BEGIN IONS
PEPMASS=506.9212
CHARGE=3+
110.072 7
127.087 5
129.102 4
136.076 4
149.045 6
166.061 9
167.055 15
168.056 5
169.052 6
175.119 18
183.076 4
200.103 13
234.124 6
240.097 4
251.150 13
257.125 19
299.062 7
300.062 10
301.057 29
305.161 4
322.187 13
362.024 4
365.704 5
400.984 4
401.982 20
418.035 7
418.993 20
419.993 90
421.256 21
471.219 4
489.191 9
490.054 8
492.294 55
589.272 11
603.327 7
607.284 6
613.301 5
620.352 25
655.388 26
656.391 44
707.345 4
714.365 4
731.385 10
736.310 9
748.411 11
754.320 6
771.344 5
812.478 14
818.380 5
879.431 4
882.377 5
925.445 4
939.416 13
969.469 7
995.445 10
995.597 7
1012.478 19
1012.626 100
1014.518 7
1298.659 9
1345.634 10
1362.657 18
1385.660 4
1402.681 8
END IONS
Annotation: 175.119 = y1, 322.187 = y2, 421.256 = y3, 492.294 = y4, 620.352 = y5, 748.411 = y6, 251.150 = b2, 771.344 = b6, 305.161 = y2-NH3, 603.327 = y5-NH3, 731.385 = y6-NH3, 607.284 = b5-NH3, 707.345 = b6-CH4SO, 754.320 = b6-NH3, 882.377 = b7-NH3, 110.072 = immonium H
Likeliest peptide: IHDK(carb)SM(ox)QQAVFR
Probability: 0.90
Modified residues: carbamylation on K4 and oxidation on M6; Calculated monoisotopic mass: 1517.7409 Da; Explained intensity: 25%; Bonds covered: 7 of 11; From protein: Aspartate--tRNA(Asp/Asn) ligase (aspS, Q51422); Organism: Pseudomonas aeruginosa; Measured neutral mass: 1517.742 Da; Stretches of unproven order: I1-H2, D3-M6

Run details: The sample derives from Pseudomonas aeruginosa BWHPSA046. Sample conditions: strain: PAO1; material: total cell lysate; extract: streptavidin enrichment of desthiobiotin-clicked proteins. Peptides were generated by digestion with trypsin. MS/MS acquired on Q Exactive Plus. Note that fragments of known charge are reported as if singly charged.